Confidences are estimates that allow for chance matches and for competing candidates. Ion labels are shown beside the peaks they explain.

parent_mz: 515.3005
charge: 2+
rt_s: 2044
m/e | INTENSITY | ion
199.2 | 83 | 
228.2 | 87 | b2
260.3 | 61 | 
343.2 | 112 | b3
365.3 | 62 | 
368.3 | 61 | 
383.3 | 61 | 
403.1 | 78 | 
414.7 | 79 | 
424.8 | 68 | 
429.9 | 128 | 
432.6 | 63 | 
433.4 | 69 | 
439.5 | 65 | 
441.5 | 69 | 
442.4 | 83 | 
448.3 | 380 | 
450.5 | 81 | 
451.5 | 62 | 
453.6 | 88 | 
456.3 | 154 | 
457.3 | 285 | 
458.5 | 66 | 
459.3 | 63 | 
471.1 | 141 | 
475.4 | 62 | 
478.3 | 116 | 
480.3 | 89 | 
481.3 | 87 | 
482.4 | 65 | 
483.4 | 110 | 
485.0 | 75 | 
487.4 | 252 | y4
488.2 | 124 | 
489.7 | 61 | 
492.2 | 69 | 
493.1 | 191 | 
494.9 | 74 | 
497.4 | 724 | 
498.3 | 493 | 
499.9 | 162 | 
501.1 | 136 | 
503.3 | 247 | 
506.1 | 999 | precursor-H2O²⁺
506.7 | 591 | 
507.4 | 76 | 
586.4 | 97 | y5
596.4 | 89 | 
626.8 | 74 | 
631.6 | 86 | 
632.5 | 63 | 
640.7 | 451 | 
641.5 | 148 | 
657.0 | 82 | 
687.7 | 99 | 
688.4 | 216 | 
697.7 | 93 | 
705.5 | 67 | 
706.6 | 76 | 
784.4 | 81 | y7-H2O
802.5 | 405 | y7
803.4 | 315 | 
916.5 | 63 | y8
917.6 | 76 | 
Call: INDTVLVQK (confidence 98%)
Precursor mass error: -0.2 ppm | Cleavages seen: 5 of 8 | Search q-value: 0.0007 | From protein: DNA ligase (ligA, Q180F3)

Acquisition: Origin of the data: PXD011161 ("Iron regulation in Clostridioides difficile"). The analysed material came from Clostridioides difficile 050-P50-2011. Sample conditions: material: cells (cytoplasmic proteome); genotype: wild type; treatment: low iron; dose: 0.2 µM iron; time: exponential growth phase; medium: Clostridium difficile minimal medium (CDMM). Proteins were cut into peptides with trypsin. The fragmentation method was CID, and the measurements were made on LTQ Orbitrap Elite. Fragment tolerance: 0.5 m/z.